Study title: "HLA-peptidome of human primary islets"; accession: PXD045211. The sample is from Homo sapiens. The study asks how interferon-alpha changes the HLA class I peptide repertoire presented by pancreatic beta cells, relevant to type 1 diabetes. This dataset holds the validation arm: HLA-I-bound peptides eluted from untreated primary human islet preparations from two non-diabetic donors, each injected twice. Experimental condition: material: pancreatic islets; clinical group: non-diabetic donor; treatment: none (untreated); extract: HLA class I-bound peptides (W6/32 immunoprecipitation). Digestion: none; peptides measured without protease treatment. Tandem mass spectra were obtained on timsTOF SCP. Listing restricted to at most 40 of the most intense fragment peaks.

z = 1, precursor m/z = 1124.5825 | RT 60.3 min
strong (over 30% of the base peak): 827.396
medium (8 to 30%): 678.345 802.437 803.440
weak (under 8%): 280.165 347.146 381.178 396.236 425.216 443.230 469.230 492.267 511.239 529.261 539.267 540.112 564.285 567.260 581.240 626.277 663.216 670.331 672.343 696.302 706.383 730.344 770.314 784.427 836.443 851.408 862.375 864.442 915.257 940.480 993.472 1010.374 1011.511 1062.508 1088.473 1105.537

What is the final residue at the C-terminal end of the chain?
Leucine or isoleucine (L/I).

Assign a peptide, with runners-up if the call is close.
SPLPPGEWEL
Conf.: 99%

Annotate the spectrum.
- y6+, 730.344
- y7+ +P, 827.396
- y8+ +L, 940.480
- b7+, 678.345
- b9+ +WE, 993.472
- int. PPGE, 381.178
- int. PPGEW, 567.260
- int. PPGEWE, 696.302

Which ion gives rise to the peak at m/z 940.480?
The signal at m/z 940.480 is annotated y8+: the last 8 residues (LPPGEWEL), charge 1+.

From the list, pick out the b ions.
b7 and b9.

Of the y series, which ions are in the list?
y6, y7 and y8.

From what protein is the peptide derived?
Innate immunity activator protein (INAVA, Q3KP66), residues 528 to 537.